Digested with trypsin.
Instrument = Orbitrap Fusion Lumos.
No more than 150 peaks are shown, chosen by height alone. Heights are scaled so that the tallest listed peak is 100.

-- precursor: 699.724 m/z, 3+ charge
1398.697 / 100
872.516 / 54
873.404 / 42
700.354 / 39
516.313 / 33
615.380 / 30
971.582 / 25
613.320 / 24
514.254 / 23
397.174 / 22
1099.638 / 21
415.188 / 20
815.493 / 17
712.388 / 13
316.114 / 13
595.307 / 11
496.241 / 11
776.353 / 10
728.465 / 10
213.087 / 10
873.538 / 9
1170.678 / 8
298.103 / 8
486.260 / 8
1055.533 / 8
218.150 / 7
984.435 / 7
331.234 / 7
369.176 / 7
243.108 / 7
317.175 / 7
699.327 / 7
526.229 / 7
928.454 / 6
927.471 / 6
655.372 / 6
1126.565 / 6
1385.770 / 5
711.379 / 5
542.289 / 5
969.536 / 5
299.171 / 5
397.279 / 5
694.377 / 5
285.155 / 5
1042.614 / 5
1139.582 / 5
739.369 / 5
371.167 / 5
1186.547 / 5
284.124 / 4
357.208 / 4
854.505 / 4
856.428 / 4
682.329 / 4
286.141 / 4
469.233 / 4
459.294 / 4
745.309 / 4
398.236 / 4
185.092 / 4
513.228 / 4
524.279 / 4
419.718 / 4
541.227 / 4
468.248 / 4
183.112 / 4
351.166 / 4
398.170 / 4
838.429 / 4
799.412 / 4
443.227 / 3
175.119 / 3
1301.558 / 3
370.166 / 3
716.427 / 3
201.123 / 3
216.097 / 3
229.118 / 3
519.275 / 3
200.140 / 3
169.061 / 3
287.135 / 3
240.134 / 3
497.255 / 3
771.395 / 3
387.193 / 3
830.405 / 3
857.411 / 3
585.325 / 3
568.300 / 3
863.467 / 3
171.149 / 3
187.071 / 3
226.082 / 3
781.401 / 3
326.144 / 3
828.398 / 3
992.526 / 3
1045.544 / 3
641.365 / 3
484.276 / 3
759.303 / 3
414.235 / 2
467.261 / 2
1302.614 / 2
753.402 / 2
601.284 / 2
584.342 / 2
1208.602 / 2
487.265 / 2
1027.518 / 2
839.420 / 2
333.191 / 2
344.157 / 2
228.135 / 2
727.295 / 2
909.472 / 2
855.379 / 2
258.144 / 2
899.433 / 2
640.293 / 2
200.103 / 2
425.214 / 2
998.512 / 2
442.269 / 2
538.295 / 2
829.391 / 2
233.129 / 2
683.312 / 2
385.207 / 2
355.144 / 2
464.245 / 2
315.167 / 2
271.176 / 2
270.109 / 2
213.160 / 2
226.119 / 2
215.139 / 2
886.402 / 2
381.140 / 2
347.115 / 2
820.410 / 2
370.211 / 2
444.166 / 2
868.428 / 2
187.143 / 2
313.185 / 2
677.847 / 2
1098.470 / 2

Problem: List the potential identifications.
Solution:
* EGEVVVVSGAAGAVGSLVGQIAK: near certain, 99%

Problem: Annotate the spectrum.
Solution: 218.150 y2; 331.234 y3; 459.294 y4; 516.313 y5; 615.380 y6; 728.465 y7; 815.493 y8; 872.516 y9; 971.582 y10; 1042.614 y11; 1099.638 y12; 1170.678 y13; 1385.770 y16; 187.071 b2; 316.114 b3; 415.188 b4; 514.254 b5; 613.320 b6; 712.388 b7; 799.412 b8; 856.428 b9; 927.471 b10; 998.512 b11; 1055.533 b12; 1126.565 b13; 200.140 y2-H2O; 201.123 y2-NH3; 442.269 y4-NH3; 854.505 y9-H2O; 641.365 y15-NH3²⁺; 169.061 b2-H2O; 298.103 b3-H2O; 397.174 b4-H2O; 496.241 b5-H2O; 595.307 b6-H2O; 694.377 b7-H2O; 781.401 b8-H2O; 838.429 b9-H2O; 909.472 b10-H2O; 585.325 a6; 200.103 internal-GAA; 213.160 internal-LV; 216.097 internal-SGA; 228.135 internal-GAV; 229.118 internal-EV; 240.134 internal-GSL-H2O; 258.144 internal-GSL; 285.155 internal-VGQ; 286.141 internal-GEV; 287.135 internal-SGAA; 299.171 internal-GQI; 313.185 internal-QIA; 315.167 internal-VSGA; 385.207 internal-GEVV; 397.279 internal-VVVV; 398.236 internal-LVGQ